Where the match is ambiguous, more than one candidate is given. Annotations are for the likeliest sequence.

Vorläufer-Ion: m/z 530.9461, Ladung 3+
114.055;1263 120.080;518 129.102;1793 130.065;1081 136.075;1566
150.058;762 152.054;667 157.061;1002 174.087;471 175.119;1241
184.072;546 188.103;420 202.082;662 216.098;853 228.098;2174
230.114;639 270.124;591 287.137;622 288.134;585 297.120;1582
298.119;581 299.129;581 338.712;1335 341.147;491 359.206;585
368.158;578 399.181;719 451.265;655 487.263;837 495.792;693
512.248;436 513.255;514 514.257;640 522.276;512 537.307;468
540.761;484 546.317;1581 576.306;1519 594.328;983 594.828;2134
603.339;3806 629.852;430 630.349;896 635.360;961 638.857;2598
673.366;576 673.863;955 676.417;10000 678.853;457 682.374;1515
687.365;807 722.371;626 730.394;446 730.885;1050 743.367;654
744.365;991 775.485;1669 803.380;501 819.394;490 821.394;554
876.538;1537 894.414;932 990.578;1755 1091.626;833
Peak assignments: 175.119 (y1 +R), 451.265 (y3 +LY), 676.417 (y5 +PK), 338.712 (y5^2+), 775.485 (y6 +V), 876.538 (y7 +T), 990.578 (y8 +N), 495.792 (y8^2+), 1091.626 (y9 +T), 546.317 (y9^2+), 603.339 (y10^2+ +N), 638.857 (y11^2+ +A), 682.374 (y12^2+ +S), 114.055 (b1 +(ac)-A), 228.098 (b2 +N), 537.307 (y9-H2O^2+), 594.328 (y10-H2O^2+), 594.828 (y10-NH3^2+), 629.852 (y11-H2O^2+), 630.349 (y11-NH3^2+), 673.366 (y12-H2O^2+), 673.863 (y12-NH3^2+), 730.394 (y13-H2O^2+), 730.885 (y13-NH3^2+), 297.120 (b3-H2O), 368.158 (b4-H2O), 287.137 (a3), 174.087 (int NS-CO), 184.072 (int NS-H2O), 188.103 (int NT-CO), 202.082 (int NS), 216.098 (int NT), 136.075 (immonium Y)
Proposed peptides: {"(ac)-ANSANTNTVPKLYR": "99%"}
Modifications: acetylation on the N-terminus | Formula: C68H111N21O23 | Explained intensity: 68% | Cleavages seen: 11 of 13 | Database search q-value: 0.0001 | From protein: Transcription initiation factor IIA subunit 1 (GTF2A1, P52655) | Residues: 2-15 | Taxon: Homo sapiens | Observed mass: 1589.816 Da

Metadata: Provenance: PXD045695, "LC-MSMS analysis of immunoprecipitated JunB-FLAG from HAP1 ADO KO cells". organism=Homo sapiens. Sample conditions: strain: HAP1; material: cells; genotype: ADO knockout, transfected with JUNB-FLAG plasmid; health: chronic myelogenous leukemia derived cell line; treatment: non-targeting control siRNA; dose: 25 nM siRNA; medium: IMDM; extract: JUNB-FLAG immunoprecipitation (Flag-Trap), Arg-C digest. The measurements used Orbitrap Eclipse as the mass spectrometer and HCD for fragmentation.